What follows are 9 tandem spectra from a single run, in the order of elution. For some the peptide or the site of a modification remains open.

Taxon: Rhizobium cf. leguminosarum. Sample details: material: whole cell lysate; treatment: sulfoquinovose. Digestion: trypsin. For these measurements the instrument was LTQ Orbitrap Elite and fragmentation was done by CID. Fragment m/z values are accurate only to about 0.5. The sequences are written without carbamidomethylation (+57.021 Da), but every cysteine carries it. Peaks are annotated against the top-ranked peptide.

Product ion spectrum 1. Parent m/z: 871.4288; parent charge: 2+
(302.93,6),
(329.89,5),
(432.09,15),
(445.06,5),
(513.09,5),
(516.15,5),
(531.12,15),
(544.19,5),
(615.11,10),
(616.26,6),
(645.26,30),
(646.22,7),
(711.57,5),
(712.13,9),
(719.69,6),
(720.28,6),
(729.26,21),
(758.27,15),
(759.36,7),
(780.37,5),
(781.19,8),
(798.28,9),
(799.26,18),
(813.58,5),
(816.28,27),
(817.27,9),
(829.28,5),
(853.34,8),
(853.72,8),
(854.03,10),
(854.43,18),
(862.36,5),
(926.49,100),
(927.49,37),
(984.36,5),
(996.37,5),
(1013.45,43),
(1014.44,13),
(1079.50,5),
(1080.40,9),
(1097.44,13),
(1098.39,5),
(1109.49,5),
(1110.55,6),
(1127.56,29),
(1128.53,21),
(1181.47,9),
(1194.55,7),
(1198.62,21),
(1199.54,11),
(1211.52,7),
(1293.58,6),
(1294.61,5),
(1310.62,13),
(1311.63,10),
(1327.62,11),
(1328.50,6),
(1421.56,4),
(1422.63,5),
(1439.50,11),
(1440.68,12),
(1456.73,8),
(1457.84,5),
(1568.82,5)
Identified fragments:
y3 +EQR: 432.09
y4 +V: 531.12
y5 +N: 645.26
y6 +L: 758.27
y7 +A: 829.28
y8 +P: 926.49
y9 +S: 1013.45
y10 +N: 1127.56
y11 +A: 1198.62
y12 +E: 1327.62
y13 +E: 1456.73
b4: 544.19
b5 +A: 615.11
b6 +N: 729.26
b7 +S: 816.28
b9 +PA: 984.36
b10 +L: 1097.44
b11 +N: 1211.52
b12 +V: 1310.62
b13 +E: 1439.50
y9-NH3: 996.37
y10-H2O: 1109.49
y10-NH3: 1110.55
y11-NH3: 1181.47
b6-NH3: 712.13
b7-H2O: 798.28
b7-NH3: 799.26
b10-H2O: 1079.50
b10-NH3: 1080.40
b11-NH3: 1194.55
b12-NH3: 1293.58
b13-H2O: 1421.56
b13-NH3: 1422.63
a4: 516.15
p-H2O++: 862.36
y5 13C: 646.22
y6 13C: 759.36
b7 13C: 817.27
y8 13C: 927.49
y9 13C: 1014.44
b10 13C: 1098.39
y10 13C: 1128.53
y11 13C: 1199.54
b12-NH3 13C: 1294.61
b12 13C: 1311.63
y12 13C: 1328.50
b13 13C: 1440.68
y13 13C: 1457.84
Candidate: VWEEANSPALNVEQR
Confidence: confident, 99%
Modified residues: none
Share of listed intensity explained: 86%
Precursor neutral mass: 1740.843 Da

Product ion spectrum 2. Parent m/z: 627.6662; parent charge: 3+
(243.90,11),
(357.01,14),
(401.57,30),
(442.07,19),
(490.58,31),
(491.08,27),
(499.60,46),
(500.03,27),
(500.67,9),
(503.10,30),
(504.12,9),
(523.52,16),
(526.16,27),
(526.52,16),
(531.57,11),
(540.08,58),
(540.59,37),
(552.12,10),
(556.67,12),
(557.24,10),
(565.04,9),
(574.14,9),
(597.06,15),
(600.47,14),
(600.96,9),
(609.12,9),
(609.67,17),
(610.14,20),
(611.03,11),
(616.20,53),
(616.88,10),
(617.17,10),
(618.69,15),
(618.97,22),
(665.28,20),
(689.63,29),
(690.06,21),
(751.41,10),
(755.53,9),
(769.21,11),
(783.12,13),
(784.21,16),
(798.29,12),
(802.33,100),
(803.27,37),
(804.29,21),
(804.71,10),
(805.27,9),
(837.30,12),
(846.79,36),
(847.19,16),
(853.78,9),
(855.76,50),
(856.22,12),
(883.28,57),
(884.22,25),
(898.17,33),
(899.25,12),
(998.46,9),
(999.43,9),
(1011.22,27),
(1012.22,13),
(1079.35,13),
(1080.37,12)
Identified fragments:
y4: 503.10
y5 +L: 616.20
y6 +W: 802.33
y8 +PV: 998.46
y8++: 499.60
y9++ +N: 556.67
b5: 600.96
b7 +PA: 769.21
b8 +N: 883.28
b8++: 442.07
b9++ +P: 490.58
b10 +V: 1079.35
b10++: 540.08
b15++: 853.78
y4 13C: 504.12
y6 13C: 803.27
b8 13C: 884.22
Candidate: KIEDDPANPVWLQTVR
Confidence: confident, 99%
Modified residues: none
Share of listed intensity explained: 39%
Precursor neutral mass: 1879.977 Da

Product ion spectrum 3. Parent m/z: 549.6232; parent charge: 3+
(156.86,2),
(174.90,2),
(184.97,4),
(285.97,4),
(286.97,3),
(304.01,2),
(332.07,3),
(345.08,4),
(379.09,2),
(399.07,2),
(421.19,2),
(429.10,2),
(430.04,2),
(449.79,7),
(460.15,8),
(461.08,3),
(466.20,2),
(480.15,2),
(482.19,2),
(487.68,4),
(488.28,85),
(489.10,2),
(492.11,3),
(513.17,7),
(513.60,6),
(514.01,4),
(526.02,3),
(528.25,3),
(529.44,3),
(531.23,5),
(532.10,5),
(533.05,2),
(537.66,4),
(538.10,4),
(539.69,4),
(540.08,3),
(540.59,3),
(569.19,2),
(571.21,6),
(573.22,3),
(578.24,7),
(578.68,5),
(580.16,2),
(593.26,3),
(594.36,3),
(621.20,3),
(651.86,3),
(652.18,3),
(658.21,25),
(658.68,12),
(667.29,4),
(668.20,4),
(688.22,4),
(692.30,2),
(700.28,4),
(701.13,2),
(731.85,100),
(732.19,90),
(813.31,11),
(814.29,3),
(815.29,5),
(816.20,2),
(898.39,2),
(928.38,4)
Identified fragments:
y3 +VAR: 345.08
y4 +D: 460.15
y5 +L: 573.22
y6 +D: 688.22
y8 +PI: 898.39
y8++: 449.79
y10++ +EK: 578.24
y11++ +C: 658.21
y12++ +F: 731.85
y12+++: 488.28
b2 +AI: 184.97
b3 +F: 332.07
b4 +C: 492.11
b5 +E: 621.20
y4 13C: 461.08
Candidate: AIFCEKPIDLDVAR
Confidence: confident, 99%
Modified residues: only the fixed ones
Share of listed intensity explained: 50%
Precursor neutral mass: 1645.848 Da

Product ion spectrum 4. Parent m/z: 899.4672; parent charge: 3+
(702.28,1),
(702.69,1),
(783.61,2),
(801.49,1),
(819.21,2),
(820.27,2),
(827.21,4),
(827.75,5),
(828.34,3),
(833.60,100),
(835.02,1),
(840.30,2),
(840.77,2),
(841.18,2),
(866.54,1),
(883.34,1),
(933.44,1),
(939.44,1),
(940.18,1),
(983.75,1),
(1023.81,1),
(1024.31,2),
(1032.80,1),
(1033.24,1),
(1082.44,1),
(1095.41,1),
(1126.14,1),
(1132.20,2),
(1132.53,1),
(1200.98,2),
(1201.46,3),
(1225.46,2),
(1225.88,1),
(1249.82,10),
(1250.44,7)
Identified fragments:
y7: 819.21
y14++: 840.30
y21++: 1201.46
y22++ +P: 1249.82
y22+++: 833.60
Candidate: VVPPGTGICHQVNLEYLGQTVWTK
Confidence: probable, 90%
Modified residues: only the fixed ones
Share of listed intensity explained: 69%
Precursor neutral mass: 2695.380 Da

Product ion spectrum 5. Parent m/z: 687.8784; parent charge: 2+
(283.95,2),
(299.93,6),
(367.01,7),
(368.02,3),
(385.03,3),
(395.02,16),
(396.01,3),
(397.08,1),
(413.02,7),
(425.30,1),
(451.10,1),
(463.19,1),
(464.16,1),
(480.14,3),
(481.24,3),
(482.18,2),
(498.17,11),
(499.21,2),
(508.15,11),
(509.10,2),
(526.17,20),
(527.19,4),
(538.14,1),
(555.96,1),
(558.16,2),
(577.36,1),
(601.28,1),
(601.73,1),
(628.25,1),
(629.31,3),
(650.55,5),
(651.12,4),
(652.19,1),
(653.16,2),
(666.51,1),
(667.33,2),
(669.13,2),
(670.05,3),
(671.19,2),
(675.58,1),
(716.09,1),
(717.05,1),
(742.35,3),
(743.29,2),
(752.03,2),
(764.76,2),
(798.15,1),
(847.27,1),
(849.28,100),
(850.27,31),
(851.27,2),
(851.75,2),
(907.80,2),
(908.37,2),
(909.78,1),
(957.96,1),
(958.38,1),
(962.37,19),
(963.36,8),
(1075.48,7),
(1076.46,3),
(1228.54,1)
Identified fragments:
y5: 653.16
y7 +PV: 849.28
y8 +L: 962.37
y9 +L: 1075.48
b3 +EGL: 299.93
b4 +L: 413.02
b5 +L: 526.17
b4-H2O: 395.02
b5-H2O: 508.15
a4: 385.03
a5: 498.17
b4-H2O 13C: 396.01
b5-H2O 13C: 509.10
b5 13C: 527.19
y7 13C: 850.27
y8 13C: 963.36
y9 13C: 1076.46
Candidate: EGLLLPVDDYIK
Confidence: confident, 99%
Modified residues: none
Share of listed intensity explained: 74%
Precursor neutral mass: 1373.742 Da

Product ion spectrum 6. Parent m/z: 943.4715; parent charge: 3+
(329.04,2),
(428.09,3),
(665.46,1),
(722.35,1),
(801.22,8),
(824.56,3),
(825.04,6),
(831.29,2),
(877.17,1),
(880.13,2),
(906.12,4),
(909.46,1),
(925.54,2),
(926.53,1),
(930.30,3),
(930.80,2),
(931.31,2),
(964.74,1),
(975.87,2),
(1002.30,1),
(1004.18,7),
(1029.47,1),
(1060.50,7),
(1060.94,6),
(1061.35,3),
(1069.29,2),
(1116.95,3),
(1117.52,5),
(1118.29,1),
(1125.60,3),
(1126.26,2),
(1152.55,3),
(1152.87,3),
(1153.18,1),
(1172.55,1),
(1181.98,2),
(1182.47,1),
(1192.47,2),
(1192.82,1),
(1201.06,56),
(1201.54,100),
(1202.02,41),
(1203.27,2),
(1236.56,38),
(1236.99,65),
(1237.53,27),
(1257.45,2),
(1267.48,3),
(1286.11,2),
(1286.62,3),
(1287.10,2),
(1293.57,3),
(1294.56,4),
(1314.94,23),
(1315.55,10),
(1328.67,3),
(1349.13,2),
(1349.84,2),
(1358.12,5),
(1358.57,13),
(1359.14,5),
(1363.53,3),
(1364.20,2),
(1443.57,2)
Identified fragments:
y12: 1328.67
y17++: 930.30
y18++ +F: 1004.18
y19++ +I: 1060.50
y20++ +L: 1116.95
y21++ +A: 1152.87
y22++ +P: 1201.54
y22+++: 801.22
y23++ +A: 1236.99
y23+++: 825.04
y25++ +GV: 1314.94
y26++ +S: 1358.57
b5: 428.09
b23++: 1181.98
Candidate: ISGVAPALIFTAEDDPLHDETIGYGAR
Confidence: possible, 50%
Next best: LSGVAPALLFTAEDDPLHDETLGYGAR [possible, 50%]
Precursor neutral mass: 2827.393 Da

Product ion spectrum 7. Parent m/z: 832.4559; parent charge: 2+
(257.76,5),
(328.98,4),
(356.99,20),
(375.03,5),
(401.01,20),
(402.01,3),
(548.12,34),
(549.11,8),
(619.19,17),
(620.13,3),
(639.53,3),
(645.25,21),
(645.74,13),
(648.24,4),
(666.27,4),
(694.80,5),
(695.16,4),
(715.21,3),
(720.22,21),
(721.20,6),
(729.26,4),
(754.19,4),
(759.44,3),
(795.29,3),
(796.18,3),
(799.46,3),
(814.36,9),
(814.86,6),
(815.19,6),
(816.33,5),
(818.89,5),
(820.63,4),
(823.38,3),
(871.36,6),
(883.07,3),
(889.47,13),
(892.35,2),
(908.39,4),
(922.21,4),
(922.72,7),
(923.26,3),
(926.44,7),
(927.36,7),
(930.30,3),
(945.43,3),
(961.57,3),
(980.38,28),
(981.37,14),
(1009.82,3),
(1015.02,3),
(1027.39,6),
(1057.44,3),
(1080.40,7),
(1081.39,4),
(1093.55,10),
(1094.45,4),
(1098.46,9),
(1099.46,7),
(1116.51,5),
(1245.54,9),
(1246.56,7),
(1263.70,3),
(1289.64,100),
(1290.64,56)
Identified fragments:
y3 +PER: 401.01
y4 +F: 548.12
y5 +A: 619.19
y6 +T: 720.22
y8 +FI: 980.38
y9 +I: 1093.55
y11 +PV: 1289.64
y11++: 645.25
y12++ +V: 694.80
b4: 375.03
b11: 1116.51
b12 +F: 1263.70
b4-H2O: 356.99
b7-H2O: 666.27
b9-H2O: 926.44
b10-H2O: 1027.39
b11-H2O: 1098.46
b12-H2O: 1245.54
p-H2O++: 823.38
y3 13C: 402.01
y4 13C: 549.11
y5 13C: 620.13
y6 13C: 721.20
y8 13C: 981.37
y9 13C: 1094.45
b11-H2O 13C: 1099.46
b12-H2O 13C: 1246.56
y11 13C: 1290.64
Candidate: TSSVPVIFITAFPER
Confidence: confident, 99%
Modified residues: none
Share of listed intensity explained: 72%
Precursor neutral mass: 1662.897 Da

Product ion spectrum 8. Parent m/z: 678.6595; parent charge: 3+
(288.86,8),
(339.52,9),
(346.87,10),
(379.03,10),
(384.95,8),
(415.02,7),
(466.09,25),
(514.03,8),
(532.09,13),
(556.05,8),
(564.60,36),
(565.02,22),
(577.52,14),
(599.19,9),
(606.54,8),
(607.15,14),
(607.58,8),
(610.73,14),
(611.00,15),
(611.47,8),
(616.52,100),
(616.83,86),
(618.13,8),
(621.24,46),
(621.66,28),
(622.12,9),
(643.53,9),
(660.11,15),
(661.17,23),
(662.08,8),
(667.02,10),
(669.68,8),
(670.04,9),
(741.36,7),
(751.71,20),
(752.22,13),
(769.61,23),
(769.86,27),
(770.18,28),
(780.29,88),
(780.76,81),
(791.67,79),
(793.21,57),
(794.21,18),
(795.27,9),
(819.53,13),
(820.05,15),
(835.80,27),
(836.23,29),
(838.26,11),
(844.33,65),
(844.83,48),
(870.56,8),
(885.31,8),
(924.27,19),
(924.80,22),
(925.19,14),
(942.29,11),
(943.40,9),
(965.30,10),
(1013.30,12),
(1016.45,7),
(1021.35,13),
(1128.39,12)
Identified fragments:
y4: 466.09
y7 +DPD: 793.21
y9 +DL: 1021.35
y16++: 924.80
y16+++: 616.83
b7: 942.29
b9 +AD: 1128.39
b9++: 564.60
b10++ +L: 621.24
b11-H2O++: 670.04
y7 13C: 794.21
b7 13C: 943.40
Candidate: WFHPNLFADLDPDATFK
Confidence: confident, 98%
Modified residues: none
Share of listed intensity explained: 24%
Precursor neutral mass: 2032.957 Da

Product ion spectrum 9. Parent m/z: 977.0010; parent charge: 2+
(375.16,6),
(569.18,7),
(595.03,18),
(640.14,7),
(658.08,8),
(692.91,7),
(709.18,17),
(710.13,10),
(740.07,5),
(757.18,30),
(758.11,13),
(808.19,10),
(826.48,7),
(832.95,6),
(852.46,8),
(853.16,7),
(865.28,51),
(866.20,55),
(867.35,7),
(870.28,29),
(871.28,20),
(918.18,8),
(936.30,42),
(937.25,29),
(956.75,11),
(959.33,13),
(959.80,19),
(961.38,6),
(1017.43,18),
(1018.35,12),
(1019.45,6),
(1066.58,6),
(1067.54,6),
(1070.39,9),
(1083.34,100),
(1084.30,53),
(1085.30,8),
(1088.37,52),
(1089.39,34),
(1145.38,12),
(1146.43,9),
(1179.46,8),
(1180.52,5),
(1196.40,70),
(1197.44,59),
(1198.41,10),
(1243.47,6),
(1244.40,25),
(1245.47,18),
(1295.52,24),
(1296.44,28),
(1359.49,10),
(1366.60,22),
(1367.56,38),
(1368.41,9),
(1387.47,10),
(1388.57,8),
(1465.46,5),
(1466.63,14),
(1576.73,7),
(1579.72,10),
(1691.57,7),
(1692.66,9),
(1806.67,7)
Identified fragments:
y3 +LDK: 375.16
y5 +GY: 595.03
y6 +N: 709.18
y7 +V: 808.19
y8 +G: 865.28
y9 +A: 936.30
y10 +F: 1083.34
y11 +I: 1196.40
y12 +V: 1295.52
y13 +A: 1366.60
b6: 658.08
b7 +V: 757.18
b8 +I: 870.28
b9 +F: 1017.43
b10 +A: 1088.37
b11 +G: 1145.38
b12 +V: 1244.40
b16: 1691.57
b17 +D: 1806.67
y11-NH3: 1179.46
y15-NH3: 1576.73
b5-H2O: 569.18
b6-H2O: 640.14
b7-NH3: 740.07
b10-H2O: 1070.39
y6 13C: 710.13
b7 13C: 758.11
b8 13C: 871.28
y9 13C: 937.25
b9 13C: 1018.35
y10 13C: 1084.30
b10 13C: 1089.39
b11 13C: 1146.43
y11-NH3 13C: 1180.52
y11 13C: 1197.44
b12 13C: 1245.47
Candidate: TEEQVAVIFAGVNGYLDK
Confidence: confident, 99%
Modified residues: none
Share of listed intensity explained: 72%
Precursor neutral mass: 1951.987 Da